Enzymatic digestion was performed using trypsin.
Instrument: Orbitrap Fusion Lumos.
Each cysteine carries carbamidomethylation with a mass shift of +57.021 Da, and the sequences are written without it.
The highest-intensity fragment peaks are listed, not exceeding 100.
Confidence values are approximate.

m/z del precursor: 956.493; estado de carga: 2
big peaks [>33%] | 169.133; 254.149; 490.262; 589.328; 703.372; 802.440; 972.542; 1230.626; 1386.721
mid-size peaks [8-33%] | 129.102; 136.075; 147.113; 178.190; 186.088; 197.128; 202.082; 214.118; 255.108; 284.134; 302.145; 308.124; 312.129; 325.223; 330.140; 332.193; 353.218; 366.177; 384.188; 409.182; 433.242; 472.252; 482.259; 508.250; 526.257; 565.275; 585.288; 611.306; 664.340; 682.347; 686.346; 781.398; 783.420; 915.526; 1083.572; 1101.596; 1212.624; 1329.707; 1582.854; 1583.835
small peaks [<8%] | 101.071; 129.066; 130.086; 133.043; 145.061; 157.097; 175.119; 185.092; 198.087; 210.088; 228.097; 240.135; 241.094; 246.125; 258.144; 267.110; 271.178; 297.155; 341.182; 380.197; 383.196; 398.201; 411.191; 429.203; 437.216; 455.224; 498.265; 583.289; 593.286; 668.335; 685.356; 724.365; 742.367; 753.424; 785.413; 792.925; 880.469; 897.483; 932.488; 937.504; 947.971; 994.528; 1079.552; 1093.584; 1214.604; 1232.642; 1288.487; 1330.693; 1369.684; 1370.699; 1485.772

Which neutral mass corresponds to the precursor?
1910.971 Da; that is (m/z − 1.00728) times 2.

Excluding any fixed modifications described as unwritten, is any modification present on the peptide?
No, nothing to report.

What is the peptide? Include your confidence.
GAGGSPVGVEEGLVNVGTGQK 99%

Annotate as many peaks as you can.
147.113: y1, 332.193: y3, 433.242: y4, 490.262: y5, 589.328: y6, 703.372: y7, 802.440: y8, 915.526: y9, 972.542: y10, 1101.596: y11, 1230.626: y12, 1329.707: y13, 1386.721: y14, 1485.772: y15, 1582.854: y16, 129.066: b2, 186.088: b3, 330.140: b5, 526.257: b7, 583.289: b8, 682.347: b9, 129.102: y1-H2O, 130.086: y1-NH3, 258.144: y2-NH3, 472.252: y5-H2O, 685.356: y7-H2O, 686.346: y7-NH3, 785.413: y8-NH3, 1083.572: y11-H2O, 1212.624: y12-H2O, 1369.684: y14-NH3, 783.420: y16-NH3^2, 312.129: b5-H2O, 409.182: b6-H2O, 508.250: b7-H2O, 565.275: b8-H2O, 664.340: b9-H2O, 101.071: a2, 302.145: a5, 498.265: a7, 947.971: precursor-NH3^2, 145.061: GS internal, 157.097: VG internal, 169.133: PV-CO internal, 185.092: SP internal, 197.128: PV internal, 202.082: GGS internal, 214.118: VN internal, 254.149: PVG internal, 341.182: GSPV internal, 353.218: PVGV internal, 482.259: PVGVE internal, 611.306: PVGVEE internal, 1370.699: y14-NH3 13C

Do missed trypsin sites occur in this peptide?
Missed cleavages: none.

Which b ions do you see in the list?
b2, b3, b5, b7, b8 and b9.